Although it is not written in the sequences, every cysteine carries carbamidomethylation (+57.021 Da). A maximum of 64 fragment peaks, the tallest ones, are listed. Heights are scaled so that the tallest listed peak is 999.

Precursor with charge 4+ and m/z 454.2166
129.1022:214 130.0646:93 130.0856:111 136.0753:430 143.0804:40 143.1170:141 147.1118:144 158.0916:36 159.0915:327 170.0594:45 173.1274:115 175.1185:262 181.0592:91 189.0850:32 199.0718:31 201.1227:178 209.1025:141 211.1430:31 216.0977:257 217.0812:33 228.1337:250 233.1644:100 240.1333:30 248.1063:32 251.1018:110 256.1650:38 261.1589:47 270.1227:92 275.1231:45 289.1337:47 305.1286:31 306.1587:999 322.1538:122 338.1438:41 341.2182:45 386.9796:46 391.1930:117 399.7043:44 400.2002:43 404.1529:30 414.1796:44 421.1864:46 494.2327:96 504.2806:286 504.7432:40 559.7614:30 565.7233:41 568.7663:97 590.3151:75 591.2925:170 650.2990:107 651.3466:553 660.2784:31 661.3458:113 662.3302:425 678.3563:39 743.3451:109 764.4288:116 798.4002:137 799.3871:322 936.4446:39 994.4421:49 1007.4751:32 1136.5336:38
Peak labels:
* 136.0753 = immonium Y
* 158.0916 = y1-NH3
* 159.0915 = immonium W
* 173.1274 = a2
* 175.1185 = y1
* 201.1227 = b2
* 209.1025 = internal-AH
* 216.0977 = internal-SQ
* 275.1231 = internal-HH
* 289.1337 = y2-NH3
* 306.1587 = y2
* 338.1438 = internal-EAH
* 400.2002 = y7(2+)
* 421.1864 = y3
* 559.7614 = y10-H2O(2+)
* 568.7663 = y10(2+)
* 591.2925 = y5
* 650.2990 = y11(2+)
* 662.3302 = y6
* 743.3451 = y12(2+)
* 799.3871 = y7
* 936.4446 = y8
* 1007.4751 = y9
* 1136.5336 = y10
Peptide: LSQWYEAHHAGLN[Deamidated]MR (0.99)
PTMs: deamidation on N13; Theoretical neutral mass: 1812.8366 Da; Measured neutral mass: 1812.837 Da; Residues the ladder does not order: L1-S2, G11-L12

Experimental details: The analysed material came from Xenopus tropicalis. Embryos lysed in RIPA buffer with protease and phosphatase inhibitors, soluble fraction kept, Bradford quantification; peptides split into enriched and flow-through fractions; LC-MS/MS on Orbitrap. Conditions of this sample: material: whole embryo lysate, soluble fraction; genotype: wild type; treatment: uninjected control; time: stage 12. Instrument of acquisition: LTQ Orbitrap Elite.